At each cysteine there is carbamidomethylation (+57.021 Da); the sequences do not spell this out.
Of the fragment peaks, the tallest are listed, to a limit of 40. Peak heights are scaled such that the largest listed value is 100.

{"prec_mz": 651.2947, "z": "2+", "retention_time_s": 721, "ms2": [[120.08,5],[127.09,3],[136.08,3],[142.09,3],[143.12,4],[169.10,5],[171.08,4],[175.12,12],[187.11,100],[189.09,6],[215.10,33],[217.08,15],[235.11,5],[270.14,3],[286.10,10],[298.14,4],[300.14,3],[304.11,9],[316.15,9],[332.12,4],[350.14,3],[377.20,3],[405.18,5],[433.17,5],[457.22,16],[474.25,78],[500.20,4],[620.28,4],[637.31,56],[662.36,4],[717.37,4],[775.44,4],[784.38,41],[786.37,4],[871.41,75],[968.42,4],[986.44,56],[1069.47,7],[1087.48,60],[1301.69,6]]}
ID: DVTDSFYPAMR
Posterior probability: 0.99
Error: -0.7 ppm | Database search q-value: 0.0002 | Observed mass: 1300.575 Da | Order not fixed by the main ion series: D1-V2, A9-M10
Interpreted peaks:
120.08 imm(F)
136.08 imm(Y)
169.10 int(PA)
175.12 y1
187.11 a2
189.09 int(TD-CO)
215.10 b2
217.08 int(TD)
235.11 int(SF)
286.10 int(TDS-H2O)
298.14 b3-H2O
300.14 int(PAM)
304.11 int(TDS)
316.15 b3
332.12 int(DSF-H2O)
350.14 int(DSF)
377.20 y3
457.22 y4-NH3
474.25 y4
500.20 b5-H2O
620.28 y5-NH3
637.31 y5
784.38 y6
871.41 y7
968.42 y8-H2O
986.44 y8
1069.47 y9-H2O
1087.48 y9

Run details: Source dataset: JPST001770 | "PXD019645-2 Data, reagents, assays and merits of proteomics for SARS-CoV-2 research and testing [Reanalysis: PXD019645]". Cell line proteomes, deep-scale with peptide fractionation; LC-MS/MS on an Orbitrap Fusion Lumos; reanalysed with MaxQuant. Cleaved with trypsin. Instrument used: Orbitrap Fusion Lumos.